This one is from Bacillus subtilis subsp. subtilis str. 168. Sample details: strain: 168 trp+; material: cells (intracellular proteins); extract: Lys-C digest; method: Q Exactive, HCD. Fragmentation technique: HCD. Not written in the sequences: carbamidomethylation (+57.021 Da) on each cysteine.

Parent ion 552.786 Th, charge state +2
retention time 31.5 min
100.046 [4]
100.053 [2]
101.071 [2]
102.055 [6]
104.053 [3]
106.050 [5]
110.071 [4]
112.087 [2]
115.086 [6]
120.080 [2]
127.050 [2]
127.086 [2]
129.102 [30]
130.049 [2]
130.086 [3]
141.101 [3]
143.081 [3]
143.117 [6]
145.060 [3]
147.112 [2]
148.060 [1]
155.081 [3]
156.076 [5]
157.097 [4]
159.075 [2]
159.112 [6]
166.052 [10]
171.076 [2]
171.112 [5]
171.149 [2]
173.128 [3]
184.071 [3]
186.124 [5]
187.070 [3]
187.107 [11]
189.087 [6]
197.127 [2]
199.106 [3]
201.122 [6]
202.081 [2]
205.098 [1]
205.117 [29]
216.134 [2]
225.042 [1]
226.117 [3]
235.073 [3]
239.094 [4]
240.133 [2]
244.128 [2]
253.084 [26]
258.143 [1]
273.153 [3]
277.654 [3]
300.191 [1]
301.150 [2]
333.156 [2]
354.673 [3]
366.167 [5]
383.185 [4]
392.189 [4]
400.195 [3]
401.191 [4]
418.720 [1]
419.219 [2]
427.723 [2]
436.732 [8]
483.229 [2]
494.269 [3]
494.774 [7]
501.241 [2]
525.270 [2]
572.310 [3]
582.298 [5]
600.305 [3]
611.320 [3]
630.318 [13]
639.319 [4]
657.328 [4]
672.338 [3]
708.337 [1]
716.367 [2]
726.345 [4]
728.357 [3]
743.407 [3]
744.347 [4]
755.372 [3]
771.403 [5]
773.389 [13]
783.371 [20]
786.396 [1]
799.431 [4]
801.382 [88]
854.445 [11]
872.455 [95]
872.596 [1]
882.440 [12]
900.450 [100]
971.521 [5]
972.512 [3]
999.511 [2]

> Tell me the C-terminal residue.
Serine, i.e. S.

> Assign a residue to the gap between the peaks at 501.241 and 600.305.
Difference 99.064, in line with valine (V) (residue mass 99.068).

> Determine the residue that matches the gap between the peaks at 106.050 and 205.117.
The interval measures 99.067 and matches valine (V), residue mass 99.068.

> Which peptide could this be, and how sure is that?
  EGGRTVGSGVVS, probability 0.99

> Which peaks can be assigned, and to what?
{"a1": 102.06, "y1": 106.05, "R-17 immonium": 112.09, "internal GS-18": 127.05, "internal VG-28": 129.10, "internal GS": 145.06, "internal VG": 157.10, "a2": 159.08, "internal TV-28": 173.13, "internal GSG-18": 184.07, "b2": 187.07, "y2-18": 187.11, "internal TV": 201.12, "internal GSG": 202.08, "y2": 205.12, "internal VGS-18": 226.12, "internal TVG-18": 240.13, "internal VGS": 244.13, "internal TVG": 258.14, "internal VGSG": 301.15, "b9-18(2+)": 392.19, "b4": 400.20, "b9(2+)": 401.19, "b5-18": 483.23, "b5": 501.24, "a6": 572.31, "b6-18": 582.30, "b6": 600.31, "b7-18": 639.32, "b7": 657.33, "b8-18": 726.35, "a9": 773.39, "b9-18": 783.37, "b9": 801.38, "a10": 872.46, "b10-18": 882.44, "b10": 900.45, "a11": 971.52, "b11": 999.51}

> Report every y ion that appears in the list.
y1 and y2.

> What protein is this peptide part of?
Elongation factor Tu (tuf, P33166), residues 381 to 392.